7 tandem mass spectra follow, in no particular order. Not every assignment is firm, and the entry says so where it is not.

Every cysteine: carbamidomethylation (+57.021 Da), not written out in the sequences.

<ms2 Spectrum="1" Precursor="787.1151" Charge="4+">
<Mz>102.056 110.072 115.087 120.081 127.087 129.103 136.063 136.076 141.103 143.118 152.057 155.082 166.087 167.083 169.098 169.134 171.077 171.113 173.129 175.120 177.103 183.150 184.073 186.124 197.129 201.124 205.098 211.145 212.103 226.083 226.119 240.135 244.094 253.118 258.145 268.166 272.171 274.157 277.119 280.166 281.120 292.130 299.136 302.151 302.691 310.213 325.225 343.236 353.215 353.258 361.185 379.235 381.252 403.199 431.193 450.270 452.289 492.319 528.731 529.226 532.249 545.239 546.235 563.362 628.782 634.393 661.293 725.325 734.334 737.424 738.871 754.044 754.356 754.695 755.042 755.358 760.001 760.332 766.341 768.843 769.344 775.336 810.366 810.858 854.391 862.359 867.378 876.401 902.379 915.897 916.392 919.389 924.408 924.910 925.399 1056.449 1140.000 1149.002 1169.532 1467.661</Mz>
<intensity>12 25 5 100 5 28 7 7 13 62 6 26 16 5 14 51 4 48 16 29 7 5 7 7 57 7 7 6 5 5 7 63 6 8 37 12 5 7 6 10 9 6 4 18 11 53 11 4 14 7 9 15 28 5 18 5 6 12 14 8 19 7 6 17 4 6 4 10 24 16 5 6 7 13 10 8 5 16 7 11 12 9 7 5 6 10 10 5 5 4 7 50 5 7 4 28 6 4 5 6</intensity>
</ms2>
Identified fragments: 175.120 (y1+ +R), 361.185 (y3+ +GE), 532.249 (y5+ +GN), 661.293 (y6+ +E), 775.336 (y7+ +N), 862.359 (y8+ +S), 919.389 (y9+ +G), 1056.449 (y10+ +H), 528.731 (y10++), 1169.532 (y11+ +L), 628.782 (y12++ +S), 1467.661 (y14+ +PN), 734.334 (y14++), 171.113 (b2+ +AV), 258.145 (b3+ +S), 725.325 (y14-H2O++), 768.843 (y15-H3PO4++), 876.401 (y18-H3PO4++), 240.135 (b3-H2O+), 353.215 (b4-H2O+), 450.270 (b5-H2O+), 143.118 (a2+), 127.087 (int(PG-CO)), 141.103 (int(AP-CO)), 155.082 (int(PG)), 169.098 (int(AP)), 169.134 (int(PV-CO)), 173.129 (int(SL-CO)), 177.103 (int(GF-CO)), 183.150 (int(LP-CO)), 197.129 (int(PV)), 201.124 (int(SL)), 205.098 (int(GF)), 211.145 (int(LP)), 212.103 (int(PN)), 226.083 (int(EN-H2O)), 226.119 (int(APG)), 244.094 (int(EN)), 277.119 (int(FE)), 299.136 (int(PNS)), 302.151 (int(PGF)), 310.213 (int(LPV)), 381.252 (int(PVLA)), 431.193 (int(PGFE)), 545.239 (int(PGFEN)), 102.056 (immonium E), 110.072 (immonium H), 120.081 (immonium F), 769.344 (y15-H3PO4++ isotope)
Proposed peptide: AVSLPVLAPGFENGGTS[+79.9663]PNSLHGSNEGNGER with an M+1 precursor
Assignment confidence: 70%
Could also be: AVSLPVLAPGFEN[+0.9840]GGTS[+79.9663]PNSLHGSNEGNGER, probability 25%
A deamidated peptide is hard to tell from a heavier isotope of the unmodified one.

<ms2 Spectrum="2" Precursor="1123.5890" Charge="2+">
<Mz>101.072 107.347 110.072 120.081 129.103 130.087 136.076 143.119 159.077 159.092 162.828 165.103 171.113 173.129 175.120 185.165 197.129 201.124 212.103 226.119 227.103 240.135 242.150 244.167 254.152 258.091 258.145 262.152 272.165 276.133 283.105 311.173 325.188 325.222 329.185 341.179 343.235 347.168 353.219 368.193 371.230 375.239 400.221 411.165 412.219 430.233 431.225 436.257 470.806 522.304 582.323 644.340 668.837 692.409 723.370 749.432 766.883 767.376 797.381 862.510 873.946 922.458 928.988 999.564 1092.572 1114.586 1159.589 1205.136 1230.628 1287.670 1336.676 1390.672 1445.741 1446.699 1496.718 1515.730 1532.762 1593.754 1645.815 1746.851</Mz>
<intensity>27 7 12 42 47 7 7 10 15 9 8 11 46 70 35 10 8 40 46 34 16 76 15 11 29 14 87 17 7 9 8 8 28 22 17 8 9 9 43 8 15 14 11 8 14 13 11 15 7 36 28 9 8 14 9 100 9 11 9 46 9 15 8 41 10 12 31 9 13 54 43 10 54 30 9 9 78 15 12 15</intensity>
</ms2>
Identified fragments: 175.120 (y1+ +R), 262.152 (y2+ +S), 375.239 (y3+ +L), 522.304 (y4+ +F), 692.409 (y6+ +GL), 749.432 (y7+ +G), 862.510 (y8+ +L), 999.564 (y9+ +H), 1159.589 (y10+ +C), 1230.628 (y11+ +A), 1287.670 (y12+ +G), 644.340 (y12++), 1445.741 (y14+ +GT), 723.370 (y14++), 1532.762 (y15+ +S), 766.883 (y15++), 873.946 (y17++ +TI), 171.113 (b2+ +VA), 258.145 (b3+ +S), 371.230 (b4+ +I), 1515.730 (y15-NH3+), 928.988 (y18-H2O++), 240.135 (b3-H2O+), 353.219 (b4-H2O+), 582.323 (b6-H2O+), 1593.754 (b17-NH3+), 797.381 (b17-NH3++), 143.119 (a2+), 343.235 (a4+), 1114.586 (parent-NH3++), 159.077 (int(AS)), 173.129 (int(SI-CO)), 201.124 (int(SI)), 242.150 (int(IQ)), 311.173 (int(SIQ-H2O)), 329.185 (int(SIQ)), 400.221 (int(ASIQ)), 430.233 (int(SIQT)), 101.072 (immonium Q), 110.072 (immonium H), 120.081 (immonium F)
Proposed peptide: VASIQTISGTGACHLGGLFLSR with an M+1 precursor
Assignment confidence: 99%
Modified residues: only the fixed ones
Chemical formula: C97H161N29O30S
Backbone bonds with an ion: 17 of 21

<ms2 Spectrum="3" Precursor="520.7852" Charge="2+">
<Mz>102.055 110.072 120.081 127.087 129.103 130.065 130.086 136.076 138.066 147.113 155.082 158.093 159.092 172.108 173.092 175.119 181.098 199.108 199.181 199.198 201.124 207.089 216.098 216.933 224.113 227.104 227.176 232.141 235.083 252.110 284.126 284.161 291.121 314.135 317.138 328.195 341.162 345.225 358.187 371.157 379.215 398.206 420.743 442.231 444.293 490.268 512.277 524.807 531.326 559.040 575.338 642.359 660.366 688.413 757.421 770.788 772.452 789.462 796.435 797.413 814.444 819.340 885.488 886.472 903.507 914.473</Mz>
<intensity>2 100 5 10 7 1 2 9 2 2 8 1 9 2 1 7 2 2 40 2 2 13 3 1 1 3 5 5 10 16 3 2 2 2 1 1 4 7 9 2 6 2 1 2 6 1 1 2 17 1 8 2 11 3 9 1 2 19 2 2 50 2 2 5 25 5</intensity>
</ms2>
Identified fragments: 575.338 (y4+), 688.413 (y5+ +L), 789.462 (y6+ +T), 903.507 (y7+ +N), 252.110 (b2+ +HN), 172.108 (y1-NH3+), 358.187 (y2-NH3+), 885.488 (y7-H2O+), 886.472 (y7-NH3+), 235.083 (b2-NH3+), 224.113 (a2+), 512.277 (parent-NH3++), 201.124 (int(LS)), 216.098 (int(NT)), 110.072 (immonium H), 159.092 (immonium W)
Proposed peptide: HNTLSLWR[+14.0157]
Assignment confidence: 45%

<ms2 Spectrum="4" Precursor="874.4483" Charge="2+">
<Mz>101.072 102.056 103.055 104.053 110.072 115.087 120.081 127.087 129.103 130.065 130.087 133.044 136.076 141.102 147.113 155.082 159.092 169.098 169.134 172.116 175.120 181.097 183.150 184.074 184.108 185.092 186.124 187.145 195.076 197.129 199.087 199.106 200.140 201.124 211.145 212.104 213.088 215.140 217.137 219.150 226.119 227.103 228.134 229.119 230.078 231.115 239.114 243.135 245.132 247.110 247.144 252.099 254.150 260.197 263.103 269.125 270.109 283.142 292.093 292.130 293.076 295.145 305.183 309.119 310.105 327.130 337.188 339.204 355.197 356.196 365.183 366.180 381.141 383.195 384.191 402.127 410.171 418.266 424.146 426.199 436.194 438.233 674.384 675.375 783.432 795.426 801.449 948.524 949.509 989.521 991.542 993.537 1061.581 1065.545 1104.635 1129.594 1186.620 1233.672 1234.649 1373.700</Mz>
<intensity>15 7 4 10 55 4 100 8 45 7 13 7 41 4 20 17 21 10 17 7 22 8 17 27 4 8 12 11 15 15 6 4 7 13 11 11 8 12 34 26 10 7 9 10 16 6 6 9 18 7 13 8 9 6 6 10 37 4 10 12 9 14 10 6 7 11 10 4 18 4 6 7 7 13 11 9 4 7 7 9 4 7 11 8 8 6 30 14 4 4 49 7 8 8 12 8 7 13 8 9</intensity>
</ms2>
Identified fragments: 175.120 (y1+ +R), 436.194 (y3+ +TC), 795.426 (y6+ +FVI), 991.542 (y8+ +PV), 1104.635 (y9+ +I), 1373.700 (y12+ +PGD), 245.132 (b2+ +ML), 217.137 (a2+), 270.109 (int(PGD)), 383.195 (int(PGDI)), 102.056 (immonium E), 104.053 (immonium M), 120.081 (immonium F), 133.044 (immonium C(cam))
Proposed peptide: MLEPGDIPVFVITCR with an M+1 precursor
Assignment confidence: 40%

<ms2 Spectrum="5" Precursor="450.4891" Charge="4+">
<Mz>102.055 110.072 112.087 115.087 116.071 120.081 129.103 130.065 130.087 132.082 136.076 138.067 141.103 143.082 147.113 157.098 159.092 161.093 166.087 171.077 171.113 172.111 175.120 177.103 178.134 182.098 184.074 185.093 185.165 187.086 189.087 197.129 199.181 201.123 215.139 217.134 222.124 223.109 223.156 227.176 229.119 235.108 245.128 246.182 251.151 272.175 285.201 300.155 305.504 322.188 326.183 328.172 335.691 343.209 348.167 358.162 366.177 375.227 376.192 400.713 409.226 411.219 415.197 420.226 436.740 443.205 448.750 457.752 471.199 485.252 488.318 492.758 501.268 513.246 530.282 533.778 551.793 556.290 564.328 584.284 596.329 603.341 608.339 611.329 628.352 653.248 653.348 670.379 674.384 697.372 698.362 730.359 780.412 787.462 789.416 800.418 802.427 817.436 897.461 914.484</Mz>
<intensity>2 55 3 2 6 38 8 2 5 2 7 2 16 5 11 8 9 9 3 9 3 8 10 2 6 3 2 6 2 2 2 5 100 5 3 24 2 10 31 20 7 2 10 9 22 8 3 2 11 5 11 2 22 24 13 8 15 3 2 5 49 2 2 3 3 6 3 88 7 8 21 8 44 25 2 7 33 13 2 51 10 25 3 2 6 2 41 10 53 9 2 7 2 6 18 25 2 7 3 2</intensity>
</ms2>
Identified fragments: 343.209 (y3+ +PGR[+14.0157]), 172.111 (y3++), 670.379 (y7+), 335.691 (y7++), 817.436 (y8+ +F), 409.226 (y8++), 457.752 (y9++ +P), 305.504 (y9+++), 501.268 (y10++ +S), 551.793 (y11++ +T), 608.339 (y12++ +L), 251.151 (b2+ +HI), 366.177 (b3+ +D), 513.246 (b4+ +F), 584.284 (b5+ +A), 697.372 (b6+ +L), 326.183 (y3-NH3+), 596.329 (y6-NH3+), 653.348 (y7-NH3+), 800.418 (y8-NH3+), 400.713 (y8-NH3++), 492.758 (y10-NH3++), 348.167 (b3-H2O+), 780.412 (b7-H2O+), 223.156 (a2+), 485.252 (a4+), 556.290 (a5+), 157.098 (int(SP-CO)), 161.093 (int(TS-CO)), 171.077 (int(TS-H2O)), 185.093 (int(SP)), 189.087 (int(TS)), 197.129 (int(LT-H2O)), 201.123 (int(ID-CO)), 215.139 (int(LT)), 217.134 (int(PF-CO)), 229.119 (int(ID)), 245.128 (int(PF)), 328.172 (int(GGGR)), 110.072 (immonium H), 112.087 (immonium R-NH3), 120.081 (immonium F)
Proposed peptide: HIDFALTSPFGGGRPGR[+14.0157]
Assignment confidence: 45%
Could also be: HIDFALTSPFGGGR[+14.0157]PGR, probability 20%
The fragments leave the site open.

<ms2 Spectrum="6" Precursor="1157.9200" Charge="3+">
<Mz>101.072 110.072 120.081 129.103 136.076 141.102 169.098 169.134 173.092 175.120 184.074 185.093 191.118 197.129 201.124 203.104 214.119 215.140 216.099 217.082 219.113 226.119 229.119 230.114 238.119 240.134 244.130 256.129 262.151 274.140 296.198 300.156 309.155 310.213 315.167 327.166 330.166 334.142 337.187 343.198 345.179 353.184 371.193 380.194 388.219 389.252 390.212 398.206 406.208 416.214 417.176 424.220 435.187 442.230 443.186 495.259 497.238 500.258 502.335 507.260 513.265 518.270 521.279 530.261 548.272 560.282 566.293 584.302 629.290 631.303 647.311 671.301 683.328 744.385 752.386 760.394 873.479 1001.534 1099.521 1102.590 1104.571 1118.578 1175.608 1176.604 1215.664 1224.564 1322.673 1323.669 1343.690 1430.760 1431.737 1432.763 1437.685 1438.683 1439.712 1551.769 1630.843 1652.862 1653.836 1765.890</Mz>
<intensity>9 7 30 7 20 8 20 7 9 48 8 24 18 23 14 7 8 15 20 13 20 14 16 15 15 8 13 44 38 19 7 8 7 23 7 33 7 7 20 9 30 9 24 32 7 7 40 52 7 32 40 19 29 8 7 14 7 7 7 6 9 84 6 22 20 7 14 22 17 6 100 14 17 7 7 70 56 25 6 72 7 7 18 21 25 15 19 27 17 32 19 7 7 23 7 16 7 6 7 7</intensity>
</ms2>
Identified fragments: 175.120 (y1+ +R), 262.151 (y2+ +S), 390.212 (y3+ +Q), 518.270 (y4+ +Q), 647.311 (y5+ +E), 760.394 (y6+ +L), 873.479 (y7+ +L), 1001.534 (y8+ +Q), 1102.590 (y9+ +T), 1215.664 (y10+ +I), 1430.760 (y12+ +SQ), 203.104 (b2+ +TT), 274.140 (b3+ +A), 345.179 (b4+ +A), 416.214 (b5+ +A), 513.265 (b6+ +P), 584.302 (b7+ +A), 752.386 (b9+ +PA), 500.258 (y4-H2O+), 629.290 (y5-H2O+), 185.093 (b2-H2O+), 256.129 (b3-H2O+), 327.166 (b4-H2O+), 398.206 (b5-H2O+), 495.259 (b6-H2O+), 566.293 (b7-H2O+), 388.219 (a5+), 141.102 (int(AP-CO)), 169.098 (int(AP)), 173.092 (int(TA)), 197.129 (int(IT-H2O)), 201.124 (int(SL)), 214.119 (int(NV)), 215.140 (int(IT)), 216.099 (int(SQ)), 226.119 (int(TAA-H2O)), 229.119 (int(VE)), 230.114 (int(TQ)), 240.134 (int(AAP)), 244.130 (int(TAA)), 300.156 (int(VEA)), 315.167 (int(TAAA)), 337.187 (int(APAP)), 343.198 (int(QIT)), 353.184 (int(LEQ-H2O)), 371.193 (int(LEQ)), 424.220 (int(PAPAS)), 443.186 (int(PSSGN)), 101.072 (immonium Q)
Proposed peptide: TTAAAPAPASTASPSSGNVEASLSQITQLLEQQSR with an M+2 precursor
Assignment confidence: 85%
Could also be: TTAAAPAPASTASPSSGN[+0.9840]VEASLSQITQLLEQQSR with an M+1 precursor, probability 10%
A deamidated peptide is hard to tell from a heavier isotope of the unmodified one.
Modified residues: none
Chemical formula: C144H241N43O56
Backbone bonds with an ion: 18 of 34

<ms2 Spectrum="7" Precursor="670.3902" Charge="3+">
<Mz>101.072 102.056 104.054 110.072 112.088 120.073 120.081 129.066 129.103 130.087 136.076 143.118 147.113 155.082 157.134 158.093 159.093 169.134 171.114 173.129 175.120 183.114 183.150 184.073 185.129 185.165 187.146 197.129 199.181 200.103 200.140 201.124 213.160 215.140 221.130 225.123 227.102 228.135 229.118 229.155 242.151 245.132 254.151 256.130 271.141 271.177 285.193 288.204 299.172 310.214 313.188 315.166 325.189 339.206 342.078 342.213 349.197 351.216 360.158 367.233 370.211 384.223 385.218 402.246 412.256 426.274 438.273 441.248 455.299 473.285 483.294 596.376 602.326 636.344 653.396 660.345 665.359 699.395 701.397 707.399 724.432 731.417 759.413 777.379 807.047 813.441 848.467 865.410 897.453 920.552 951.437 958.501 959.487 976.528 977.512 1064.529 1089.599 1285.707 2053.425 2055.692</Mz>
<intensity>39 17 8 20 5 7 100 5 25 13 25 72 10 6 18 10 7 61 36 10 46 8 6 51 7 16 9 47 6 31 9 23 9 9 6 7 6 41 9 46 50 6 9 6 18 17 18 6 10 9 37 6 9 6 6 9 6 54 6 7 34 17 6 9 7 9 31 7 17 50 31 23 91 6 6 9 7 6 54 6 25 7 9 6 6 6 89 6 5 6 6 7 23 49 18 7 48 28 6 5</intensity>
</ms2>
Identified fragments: 175.120 (y1+ +R), 288.204 (y2+ +L), 402.246 (y3+ +N), 473.285 (y4+ +A), 602.326 (y5+ +E), 701.397 (y6+ +V), 848.467 (y7+ +F), 976.528 (y8+ +Q), 1089.599 (y9+ +I), 707.399 (y12++ +QPV), 171.114 (b2+ +AV), 228.135 (b3+ +G), 299.172 (b4+ +A), 370.211 (b5+ +A), 483.294 (b6+ +I), 596.376 (b7+ +I), 724.432 (b8+ +Q), 920.552 (b10+ +PV), 158.093 (y1-NH3+), 271.177 (y2-NH3+), 385.218 (y3-NH3+), 958.501 (y8-H2O+), 959.487 (y8-NH3+), 143.118 (a2+), 200.140 (a3+), 342.213 (a5+), 455.299 (a6+), 129.066 (int(GA)), 157.134 (int(AI-CO)), 169.134 (int(PV-CO)), 185.129 (int(AI)), 185.165 (int(VI-CO)), 197.129 (int(PV)), 200.103 (int(GAA)), 201.124 (int(VE-CO)), 213.160 (int(VI)), 229.118 (int(VE)), 242.151 (int(IQ)), 310.214 (int(PVI)), 313.188 (int(GAAI)), 325.189 (int(QPV)), 339.206 (int(IQP)), 426.274 (int(AIIQ)), 438.273 (int(IQPV)), 101.072 (immonium Q), 102.056 (immonium E), 112.088 (immonium R-NH3), 120.081 (immonium F)
Proposed peptide: AVGAAIIQPVIQFVEANLR
Assignment confidence: 99%
Modified residues: none
Chemical formula: C92H153N25O25
Backbone bonds with an ion: 16 of 18
Peptide ends: one end was not made by the enzyme

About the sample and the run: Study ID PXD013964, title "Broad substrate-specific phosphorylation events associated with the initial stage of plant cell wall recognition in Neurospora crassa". The sample comes from Neurospora crassa. enzyme=trypsin. The data come from Q Exactive.